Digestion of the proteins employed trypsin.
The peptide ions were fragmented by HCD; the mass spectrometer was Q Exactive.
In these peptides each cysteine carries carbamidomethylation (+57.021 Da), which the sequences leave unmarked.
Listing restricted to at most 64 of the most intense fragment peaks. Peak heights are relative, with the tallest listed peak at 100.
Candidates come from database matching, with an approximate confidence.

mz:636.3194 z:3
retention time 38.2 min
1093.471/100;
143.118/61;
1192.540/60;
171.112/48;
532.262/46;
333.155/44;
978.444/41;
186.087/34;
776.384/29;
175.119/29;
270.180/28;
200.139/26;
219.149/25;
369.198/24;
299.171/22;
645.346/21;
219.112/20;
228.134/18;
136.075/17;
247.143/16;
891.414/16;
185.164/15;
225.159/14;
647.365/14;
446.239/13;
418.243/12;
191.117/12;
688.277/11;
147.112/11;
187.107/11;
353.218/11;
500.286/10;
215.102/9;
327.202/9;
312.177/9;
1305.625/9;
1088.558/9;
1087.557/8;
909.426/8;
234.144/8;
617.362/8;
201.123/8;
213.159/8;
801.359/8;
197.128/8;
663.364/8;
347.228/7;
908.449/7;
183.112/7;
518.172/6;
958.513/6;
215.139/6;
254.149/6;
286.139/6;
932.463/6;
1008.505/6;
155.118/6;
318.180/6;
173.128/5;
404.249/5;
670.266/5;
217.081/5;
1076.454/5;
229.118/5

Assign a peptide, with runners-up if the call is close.
GLVFANLVDSDMIYGHR 99%

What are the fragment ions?
Imm-Y at 136.08; a2 at 143.12; b2 at 171.11; y1 at 175.12; int. LV-CO at 185.16; int. AN at 186.09; int. VD-CO at 187.11; int. FA-CO at 191.12; int. NL-CO at 200.14; int. LV at 213.16; int. VD at 215.10; int. FA at 219.11; int. VF-CO at 219.15; int. NL at 228.13; int. VF at 247.14; b3 at 270.18; int. ANL at 299.17; y2 at 312.18; int. VFA at 318.18; int. NLV at 327.20; int. FAN at 333.16; y3 at 369.20; int. FANL at 446.24; y4 at 532.26; y5 at 645.35; y6 at 776.38; y7 at 891.41; y8 at 978.44; y9-NH3 at 1076.45; y9 at 1093.47; y10 at 1192.54; y11 at 1305.63

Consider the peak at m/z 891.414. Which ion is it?
The ion observed at m/z 891.414 is y7. It represents the last 7 residues (DMIYGHR), charge 1+.

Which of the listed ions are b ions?
b2 and b3.

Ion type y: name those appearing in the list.
y1, y2, y3, y4, y5, y6, y7, y8, y9, y10 and y11.